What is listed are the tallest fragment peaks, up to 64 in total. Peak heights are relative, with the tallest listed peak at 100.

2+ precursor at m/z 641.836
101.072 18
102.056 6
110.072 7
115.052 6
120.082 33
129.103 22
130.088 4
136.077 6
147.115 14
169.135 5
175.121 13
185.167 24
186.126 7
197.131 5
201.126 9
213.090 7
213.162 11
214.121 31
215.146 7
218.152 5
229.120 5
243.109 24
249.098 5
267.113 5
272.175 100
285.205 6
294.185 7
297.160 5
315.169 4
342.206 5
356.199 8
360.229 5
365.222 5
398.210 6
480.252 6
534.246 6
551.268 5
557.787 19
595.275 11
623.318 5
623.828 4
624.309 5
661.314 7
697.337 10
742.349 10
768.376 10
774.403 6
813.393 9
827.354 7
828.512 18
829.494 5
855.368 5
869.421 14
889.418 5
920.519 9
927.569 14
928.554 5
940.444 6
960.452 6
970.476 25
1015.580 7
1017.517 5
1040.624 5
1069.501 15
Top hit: GGVVTTAFYDPR - 99%
Modified residues: none
Share of listed intensity explained: 37%
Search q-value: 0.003
Neutral mass: 1281.657 Da
Order taken from the database: F8-D10
Marked peaks:
ion	m/z
y2	272.175
Imm-F	120.082
b3	214.121
y8	970.476
y7	869.421
y1	175.121
y6	768.376
y5	697.337
a3	186.126
b2	115.052
Imm-Y	136.077

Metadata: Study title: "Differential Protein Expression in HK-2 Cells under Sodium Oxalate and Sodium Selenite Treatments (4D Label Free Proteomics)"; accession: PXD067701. The sample originates from Homo sapiens. The sample: strain: HK-2; material: cells. Digestion protease: trypsin. Acquisition: HCD on Q Exactive.